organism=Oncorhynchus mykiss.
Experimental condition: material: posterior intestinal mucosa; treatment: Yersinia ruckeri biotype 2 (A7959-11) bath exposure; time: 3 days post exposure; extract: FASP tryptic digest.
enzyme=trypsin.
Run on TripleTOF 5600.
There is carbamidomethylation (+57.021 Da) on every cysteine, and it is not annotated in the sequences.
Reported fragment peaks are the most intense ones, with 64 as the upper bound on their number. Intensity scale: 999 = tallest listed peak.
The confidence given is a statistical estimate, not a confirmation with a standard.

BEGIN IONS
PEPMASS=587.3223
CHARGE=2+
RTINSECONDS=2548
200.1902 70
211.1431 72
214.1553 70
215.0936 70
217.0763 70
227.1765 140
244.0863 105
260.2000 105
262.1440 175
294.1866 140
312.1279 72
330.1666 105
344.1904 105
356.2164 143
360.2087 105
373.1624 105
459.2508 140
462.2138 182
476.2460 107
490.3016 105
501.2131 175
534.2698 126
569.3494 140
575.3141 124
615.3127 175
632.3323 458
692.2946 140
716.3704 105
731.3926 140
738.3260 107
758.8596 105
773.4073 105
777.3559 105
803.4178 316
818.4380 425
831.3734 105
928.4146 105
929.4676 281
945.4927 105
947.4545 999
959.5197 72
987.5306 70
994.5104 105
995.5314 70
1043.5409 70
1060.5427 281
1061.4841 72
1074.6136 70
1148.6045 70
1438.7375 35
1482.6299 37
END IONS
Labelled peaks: 262.1440 = y2 +DK; 462.2138 = y4 +EA; 575.3141 = y5 +I; 632.3323 = y6 +G; 731.3926 = y7 +V; 818.4380 = y8 +S; 947.4545 = y9 +E; 1060.5427 = y10 +L; 227.1765 = b2 +IL; 356.2164 = b3 +E; 929.4676 = y9-H2O; 1043.5409 = y10-NH3; 330.1666 = int. LES
ID: ILESVGIEADK [99%]
PTMs: none
Elemental formula: C51H88N12O19
Precursor mass error: +1.0 ppm
Cleavages seen: 8 of 10
Order not fixed by the main ion series: E8-A9, D10-K11